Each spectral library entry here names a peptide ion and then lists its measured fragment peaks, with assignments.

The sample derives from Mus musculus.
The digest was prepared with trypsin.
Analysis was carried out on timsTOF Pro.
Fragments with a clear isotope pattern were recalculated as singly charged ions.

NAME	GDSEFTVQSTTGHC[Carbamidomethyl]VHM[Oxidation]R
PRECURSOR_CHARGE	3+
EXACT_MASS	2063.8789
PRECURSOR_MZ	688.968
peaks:
  1676.766 (999) [y14]
  1529.684 (789) [y13]
  1428.636 (369) [y12]
  1329.572 (313) [y11]
  601.266 (204) [y10++]
  719.314 (174)
  678.292 (153)
  553.922 (145)
  715.823 (143)
  733.367 (139)
  507.218 (137) [y8++]
  830.375 (124) [y14-NH3++]
  658.264 (119)
  756.347 (117) [y13-H2O++]
  797.879 (115)
  685.923 (113)
  1137.530 (110)
  633.288 (106)
  631.951 (106)
  903.924 (105)
  459.216 (98) [y3]
  656.778 (97) [y11-NH3++]
  472.178 (95)
  718.304 (93) [y5]
  914.399 (93)
  1365.650 (92)
  723.858 (88)
  536.200 (87) [b5]
  773.733 (87)
  894.905 (86) [y15-NH3++]
  518.191 (83) [b5-H2O]
  536.282 (82)
  260.089 (79) [b3]
  593.740 (79)
  343.123 (78)
  808.359 (77)
  950.440 (76)
  628.236 (75)
  477.221 (74)
  516.942 (74)
  947.406 (74)
  525.746 (71)
  1013.435 (68) [y8]
  332.112 (66)
  624.780 (66)
  806.883 (63)
  459.679 (63)
  389.160 (62)
  936.402 (62)
  591.242 (62)
  904.405 (61)
  1078.064 (61)
  569.561 (60)
  601.568 (59)
  428.173 (58)
  1096.493 (55) [y9-H2O]
  312.139 (52)
  343.023 (51)
  371.119 (50) [b4-H2O]
  849.401 (50)
  864.365 (47) [b8]
  425.152 (47)
  804.380 (47)
  1159.438 (45)
Reliability: highly likely, 95%

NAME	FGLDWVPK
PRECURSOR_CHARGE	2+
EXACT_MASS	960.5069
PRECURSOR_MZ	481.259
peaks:
  814.443 (999) [y7]
  644.339 (470) [y5]
  757.422 (441) [y6]
  571.286 (281)
  433.207 (254) [b4]
  472.218 (228) [internal GLDW]
  244.164 (222) [y2]
  529.312 (208) [y4]
  591.293 (206)
  444.224 (204)
  302.112 (127) [internal DW]
  274.120 (114) [internal DW-CO]
  750.358 (111)
  318.178 (110) [b3]
  543.293 (100)
  473.208 (95)
  286.139 (89) [internal GLD]
  388.192 (87)
  601.276 (86) [b5-H2O]
  1355.734 (86)
  488.265 (83)
  572.271 (77)
  487.254 (76)
  506.196 (73)
  532.276 (70)
  458.200 (63)
  373.167 (61)
  283.099 (58)
  408.162 (56)
  414.660 (56)
  736.338 (55)
  367.176 (55)
  882.426 (54)
  686.224 (54)
  350.213 (53)
  340.183 (52)
  620.288 (52)
  352.660 (50)
  747.412 (50)
  526.279 (49)
  266.118 (49)
  995.535 (47)
  393.142 (46)
  661.249 (45)
  350.646 (45)
  608.679 (44)
  569.267 (44)
  637.337 (43)
  734.304 (41)
  225.103 (41)
  626.334 (40) [y5-H2O]
  272.170 (39)
  668.335 (37)
  718.351 (36) [b6]
  226.153 (36) [y2-H2O]
  864.368 (34)
  821.948 (31)
  688.376 (31)
  933.552 (30)
  767.422 (29)
  793.229 (29)
  665.336 (27)
  739.385 (26)
  213.134 (23)
Reliability: almost certain, 99%